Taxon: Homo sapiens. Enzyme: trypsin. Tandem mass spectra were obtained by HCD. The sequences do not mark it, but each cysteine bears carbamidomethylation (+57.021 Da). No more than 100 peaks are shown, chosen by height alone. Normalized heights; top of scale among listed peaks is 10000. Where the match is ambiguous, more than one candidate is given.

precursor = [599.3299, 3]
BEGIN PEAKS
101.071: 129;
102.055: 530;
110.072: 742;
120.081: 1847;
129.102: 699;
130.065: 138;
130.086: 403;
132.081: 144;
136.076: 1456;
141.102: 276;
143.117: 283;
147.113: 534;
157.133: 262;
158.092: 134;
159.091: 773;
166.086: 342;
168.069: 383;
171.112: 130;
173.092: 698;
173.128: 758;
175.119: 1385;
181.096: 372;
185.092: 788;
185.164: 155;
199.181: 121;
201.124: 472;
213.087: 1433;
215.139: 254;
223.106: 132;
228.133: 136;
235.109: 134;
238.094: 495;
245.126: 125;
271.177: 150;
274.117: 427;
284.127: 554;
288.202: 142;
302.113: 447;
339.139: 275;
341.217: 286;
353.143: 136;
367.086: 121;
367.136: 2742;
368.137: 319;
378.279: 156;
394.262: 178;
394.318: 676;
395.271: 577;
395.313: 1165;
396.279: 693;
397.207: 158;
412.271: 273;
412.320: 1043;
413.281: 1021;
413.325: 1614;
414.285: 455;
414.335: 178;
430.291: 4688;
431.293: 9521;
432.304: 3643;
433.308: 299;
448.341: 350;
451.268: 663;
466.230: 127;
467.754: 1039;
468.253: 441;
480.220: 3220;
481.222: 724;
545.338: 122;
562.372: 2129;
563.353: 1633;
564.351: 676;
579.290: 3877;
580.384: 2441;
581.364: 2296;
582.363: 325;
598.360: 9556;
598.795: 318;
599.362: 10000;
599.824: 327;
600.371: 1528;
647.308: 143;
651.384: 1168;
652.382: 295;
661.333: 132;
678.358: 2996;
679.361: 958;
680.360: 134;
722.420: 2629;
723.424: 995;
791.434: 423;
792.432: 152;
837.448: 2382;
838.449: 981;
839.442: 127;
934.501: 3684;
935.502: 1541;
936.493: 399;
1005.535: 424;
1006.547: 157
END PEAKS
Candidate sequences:
1) [Carbamyl]-GHEIVVLAPDASLYIR, secure
Monoisotopic mass: 1794.9628 Da
Explained intensity: 35%
Cleavages seen: 13 of 15
Protein match: UDP-glucuronosyltransferase 1A1 (UGT1A1, P22309)
Position in protein: 54-69
Species: Homo sapiens
Peak labels:
- imm(E), 102.055
- imm(H), 110.072
- imm(Y), 136.076
- y1-NH3, 158.092
- y1, 175.119
- b2, 238.094
- y2-NH3, 271.177
- int(APD), 284.127
- y2, 288.202
- a3, 339.139
- b3, 367.136
- b3 13C, 368.137
- int(LAPD), 397.207
- y3, 451.268
- y8²⁺, 467.754
- y8²⁺ 13C, 468.253
- b4, 480.220
- b4 13C, 481.222
- b5, 579.290
- int(PDASLY), 647.308
- y5, 651.384
- y5 13C, 652.382
- b6, 678.358
- b6 13C, 679.361
- b6 13C2, 680.360
- y6, 722.420
- y6 13C, 723.424
- b7, 791.434
- b7 13C, 792.432
- y7, 837.448
- y7 13C, 838.449
- y8, 934.501
- y8 13C, 935.502
- y9, 1005.535
- y9 13C, 1006.547